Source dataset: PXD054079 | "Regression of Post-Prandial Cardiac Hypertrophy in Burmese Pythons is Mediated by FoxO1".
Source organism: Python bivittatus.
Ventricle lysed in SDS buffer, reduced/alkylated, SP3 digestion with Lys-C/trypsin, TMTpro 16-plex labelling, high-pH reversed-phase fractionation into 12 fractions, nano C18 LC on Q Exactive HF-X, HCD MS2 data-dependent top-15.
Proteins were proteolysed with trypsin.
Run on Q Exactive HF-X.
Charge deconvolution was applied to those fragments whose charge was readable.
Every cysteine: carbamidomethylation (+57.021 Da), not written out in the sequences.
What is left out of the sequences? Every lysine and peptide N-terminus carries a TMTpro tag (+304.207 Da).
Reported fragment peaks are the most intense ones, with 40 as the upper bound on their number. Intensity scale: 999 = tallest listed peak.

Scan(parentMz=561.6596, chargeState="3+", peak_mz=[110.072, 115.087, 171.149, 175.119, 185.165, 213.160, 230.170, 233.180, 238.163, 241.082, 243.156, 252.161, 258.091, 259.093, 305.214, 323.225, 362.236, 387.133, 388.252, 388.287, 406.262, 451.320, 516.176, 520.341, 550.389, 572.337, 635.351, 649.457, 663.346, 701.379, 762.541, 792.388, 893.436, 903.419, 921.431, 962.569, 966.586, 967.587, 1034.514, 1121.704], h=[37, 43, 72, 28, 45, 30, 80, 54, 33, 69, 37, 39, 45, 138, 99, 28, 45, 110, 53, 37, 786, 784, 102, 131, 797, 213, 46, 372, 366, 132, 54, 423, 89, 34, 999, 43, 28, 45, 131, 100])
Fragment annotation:
mz,ion
451.320,y1
550.389,y2
649.457,y3
762.541,y4
406.262,b1
663.346,b3
792.388,b4
921.431,b5
1034.514,b6
903.419,b5-H2O
635.351,a3
893.436,a5
185.165,IV-CO internal
213.160,IV internal
241.082,EE-H2O internal
258.091,PC internal
259.093,EE internal
387.133,PCE internal
516.176,PCEE internal
305.214,whole tag
Candidates:
1. TPCEEIVVK - high
Formula: C62[13C]14H129N13[15N]4O22S
Error: -0.0 ppm
Matched intensity: 81%
Cleavages seen: 7 of 8
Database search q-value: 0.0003
From protein: Filamin-A isoform X1 (FLNA, A0A9F2N943)
Location: 2602-2610
Order taken from the database: P2-C3